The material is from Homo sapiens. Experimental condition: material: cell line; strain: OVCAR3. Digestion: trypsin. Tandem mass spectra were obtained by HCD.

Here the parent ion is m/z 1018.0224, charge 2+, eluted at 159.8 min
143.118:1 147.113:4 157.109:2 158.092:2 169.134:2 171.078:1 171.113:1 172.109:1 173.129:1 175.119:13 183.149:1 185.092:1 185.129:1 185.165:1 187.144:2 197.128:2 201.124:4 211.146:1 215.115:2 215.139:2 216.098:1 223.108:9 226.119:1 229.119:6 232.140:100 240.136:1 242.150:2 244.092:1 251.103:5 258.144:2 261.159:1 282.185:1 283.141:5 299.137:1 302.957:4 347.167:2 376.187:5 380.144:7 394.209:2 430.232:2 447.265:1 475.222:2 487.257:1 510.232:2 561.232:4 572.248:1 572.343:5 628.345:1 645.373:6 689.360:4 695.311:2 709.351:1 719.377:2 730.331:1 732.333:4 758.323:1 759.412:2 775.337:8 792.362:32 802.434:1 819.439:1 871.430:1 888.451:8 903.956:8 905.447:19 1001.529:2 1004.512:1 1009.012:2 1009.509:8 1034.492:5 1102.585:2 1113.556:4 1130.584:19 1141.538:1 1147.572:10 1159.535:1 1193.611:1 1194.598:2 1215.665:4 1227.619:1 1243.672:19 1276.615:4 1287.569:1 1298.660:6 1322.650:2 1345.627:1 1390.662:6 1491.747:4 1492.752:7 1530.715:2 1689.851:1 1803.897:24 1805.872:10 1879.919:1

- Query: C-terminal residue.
  The residue is arginine (R).

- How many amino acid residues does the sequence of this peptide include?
  The peptide is 17 residues long.

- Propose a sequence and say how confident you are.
  VEFLRNELEIPGQYDGR
Certainty: 0.99

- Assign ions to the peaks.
  232.140: y2, 792.362: y7, 1803.897: b15, 1243.672: b10, 1130.584: b9, 905.447: y8, 175.119: y1, 1147.572: y10, 775.337: y7-NH3, 888.451: b7, 1009.509: parent-NH3^2, 903.956: y15^2, 1390.662: y12, 645.373: b5, 229.119: b2, 1034.492: y9, 376.187: b3, 283.141: internal PGQ, 201.124: a2, 1113.556: b9-NH3, 561.232: internal PGQYD, 1276.615: y11, 347.167: y3, 1102.585: a9, 510.232: y4, 158.092: y1-NH3, 759.412: b6, 695.311: y6, 1009.012: parent-H2O^2, 157.109: y1-H2O, 215.115: y2-NH3, 628.345: b5-NH3, 871.430: b7-NH3, 244.092: internal NE, 216.098: internal NE-CO, 261.159: internal FL, 211.146: internal IP, 183.149: internal IP-CO

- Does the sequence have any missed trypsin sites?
  1, C-terminal to R5.

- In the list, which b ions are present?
  b2, b3, b5, b6, b7, b9, b10 and b15.